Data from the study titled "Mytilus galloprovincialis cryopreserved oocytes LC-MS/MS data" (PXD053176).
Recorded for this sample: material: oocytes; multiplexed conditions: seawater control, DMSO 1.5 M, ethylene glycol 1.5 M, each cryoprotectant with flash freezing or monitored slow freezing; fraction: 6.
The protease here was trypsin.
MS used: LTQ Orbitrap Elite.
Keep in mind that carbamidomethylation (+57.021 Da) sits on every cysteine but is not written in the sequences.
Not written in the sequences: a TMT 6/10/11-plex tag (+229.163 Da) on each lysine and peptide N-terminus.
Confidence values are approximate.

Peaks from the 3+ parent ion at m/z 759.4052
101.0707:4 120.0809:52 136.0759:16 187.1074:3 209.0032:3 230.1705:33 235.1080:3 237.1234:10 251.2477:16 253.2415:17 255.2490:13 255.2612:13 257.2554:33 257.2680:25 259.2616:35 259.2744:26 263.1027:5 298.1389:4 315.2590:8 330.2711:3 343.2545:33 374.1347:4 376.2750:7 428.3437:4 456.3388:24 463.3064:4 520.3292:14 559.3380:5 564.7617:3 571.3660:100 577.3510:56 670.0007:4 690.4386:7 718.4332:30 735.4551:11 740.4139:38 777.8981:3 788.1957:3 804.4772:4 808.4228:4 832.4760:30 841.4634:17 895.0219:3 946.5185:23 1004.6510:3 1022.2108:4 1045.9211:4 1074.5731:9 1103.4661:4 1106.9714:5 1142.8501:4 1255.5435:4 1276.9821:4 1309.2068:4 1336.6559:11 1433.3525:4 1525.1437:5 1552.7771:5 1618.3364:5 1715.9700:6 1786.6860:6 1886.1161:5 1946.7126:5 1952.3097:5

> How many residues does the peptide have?
Peptide length = 16 residues.

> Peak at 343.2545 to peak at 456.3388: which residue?
The gap is 113.0843, which matches leucine or isoleucine (L/I), residue mass 113.0841.

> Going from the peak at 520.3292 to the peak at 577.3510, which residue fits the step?
A gap of 57.0218 fits glycine (G), residue mass 57.0215.

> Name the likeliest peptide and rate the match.
LIDFNNQFDVTYGGSK
Confidence: confident, 99%

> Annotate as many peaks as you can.
376.28 -> y1; 463.31 -> y2; 520.33 -> y3; 577.35 -> y4; 740.41 -> y5; 841.46 -> y6; 343.25 -> b1; 456.34 -> b2; 571.37 -> b3; 718.43 -> b4; 832.48 -> b5; 946.52 -> b6; 1074.57 -> b7; 559.34 -> y4-H2O; 315.26 -> a1; 428.34 -> a2; 690.44 -> a4; 804.48 -> a5; 235.11 -> DF-CO internal; 263.10 -> DF internal; 101.07 -> imm. Q; 120.08 -> imm. F; 136.08 -> imm. Y; 230.17 -> cleaved tag

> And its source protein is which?
Vitellinogen open beta-sheet domain-containing protein (MGAL_10B011716, A0A8B6HL13), residues 2372 to 2387 (other genes whose proteins hold it: 1).

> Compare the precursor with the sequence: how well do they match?
Expected m/z 759.4036; deviation +2.1 ppm.

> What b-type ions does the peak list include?
b1, b2, b3, b4, b5, b6 and b7.

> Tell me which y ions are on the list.
y1, y2, y3, y4, y5 and y6.